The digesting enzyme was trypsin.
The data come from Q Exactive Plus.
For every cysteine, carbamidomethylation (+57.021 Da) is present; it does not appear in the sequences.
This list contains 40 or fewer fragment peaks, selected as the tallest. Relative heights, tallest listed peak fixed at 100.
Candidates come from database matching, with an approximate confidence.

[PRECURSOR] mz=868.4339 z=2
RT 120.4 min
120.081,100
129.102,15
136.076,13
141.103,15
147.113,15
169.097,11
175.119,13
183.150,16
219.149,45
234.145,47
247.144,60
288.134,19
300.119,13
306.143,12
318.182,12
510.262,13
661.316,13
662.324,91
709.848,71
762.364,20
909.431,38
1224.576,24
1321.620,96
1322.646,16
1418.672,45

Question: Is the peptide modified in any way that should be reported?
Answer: No modifications to list.

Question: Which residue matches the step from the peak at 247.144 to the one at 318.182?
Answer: The gap equals 71.038 and corresponds to alanine (A), which has a residue mass of 71.037.

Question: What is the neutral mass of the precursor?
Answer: The value is 1734.853 Da, the product of (m/z − 1.00728) and 2.

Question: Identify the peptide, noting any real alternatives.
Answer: VFAPPSDLFANDEVSK
Est. probability: 0.99

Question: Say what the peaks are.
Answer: F immonium (120.081) | y(12) (1321.620) | y(13)^2 (709.848) | b(2) (247.144) | y(2) (234.145) | a(2) (219.149) | y(13) (1418.672) | y(8) (909.431) | y(11) (1224.576) | y(7) (762.364) | y(1)-H2O (129.102) | internal AP-CO (141.103) | y(1) (147.113) | internal PSD (300.119) | y(12)^2 (661.316) | b(3) (318.182) | internal AP (169.097)

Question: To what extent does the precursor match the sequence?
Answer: Taking 868.4305 as the calculated m/z, the error equals +3.9 ppm.

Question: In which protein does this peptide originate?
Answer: Serine-repeat antigen protein 3 (SERA3, A0A509AC44), residues 294 to 309.

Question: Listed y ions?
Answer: y1, y2, y7, y8, y11, y12 and y13.